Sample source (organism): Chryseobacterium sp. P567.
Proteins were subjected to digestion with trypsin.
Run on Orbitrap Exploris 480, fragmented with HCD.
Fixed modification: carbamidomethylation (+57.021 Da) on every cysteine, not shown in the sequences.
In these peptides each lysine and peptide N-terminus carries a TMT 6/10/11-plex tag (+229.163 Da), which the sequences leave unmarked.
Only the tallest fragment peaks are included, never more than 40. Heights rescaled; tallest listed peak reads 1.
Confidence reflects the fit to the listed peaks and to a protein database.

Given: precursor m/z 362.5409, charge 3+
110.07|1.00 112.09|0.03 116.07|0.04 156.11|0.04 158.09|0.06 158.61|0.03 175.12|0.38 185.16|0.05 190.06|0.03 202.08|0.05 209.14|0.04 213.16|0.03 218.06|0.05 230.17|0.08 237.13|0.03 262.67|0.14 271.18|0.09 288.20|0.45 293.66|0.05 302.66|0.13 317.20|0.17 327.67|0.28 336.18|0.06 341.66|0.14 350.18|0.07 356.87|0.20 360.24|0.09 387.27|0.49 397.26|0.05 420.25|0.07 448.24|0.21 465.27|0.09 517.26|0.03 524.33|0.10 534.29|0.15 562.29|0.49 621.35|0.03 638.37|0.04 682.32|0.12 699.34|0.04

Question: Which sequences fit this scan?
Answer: SMNHVLR - 99%

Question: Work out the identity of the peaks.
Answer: 175.12: y1; 288.20: y2; 387.27: y3; 524.33: y4; 262.67: y4(2+); 638.37: y5; 317.20: b1; 448.24: b2; 562.29: b3; 699.34: b4; 350.18: b4(2+); 158.09: y1-NH3; 271.18: y2-NH3; 621.35: y5-NH3; 682.32: b4-NH3; 341.66: b4-NH3(2+); 420.25: a2; 534.29: a3; 356.87: prec-NH3(3+); 185.16: internal-VL-CO; 209.14: internal-HV-CO; 213.16: internal-VL; 237.13: internal-HV; 110.07: H immonium; 112.09: R-NH3 immonium; 230.17: tag ion

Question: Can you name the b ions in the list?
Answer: b1, b2, b3 and b4.

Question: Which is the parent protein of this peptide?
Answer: Phenylacetate-CoA oxygenase (EG352_17945, A0AAD0YXW2, Chryseobacterium indologenes), residues 153 to 159 (not unique: other genes encoding it, 1).

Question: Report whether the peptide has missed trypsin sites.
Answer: Missed cleavages: none.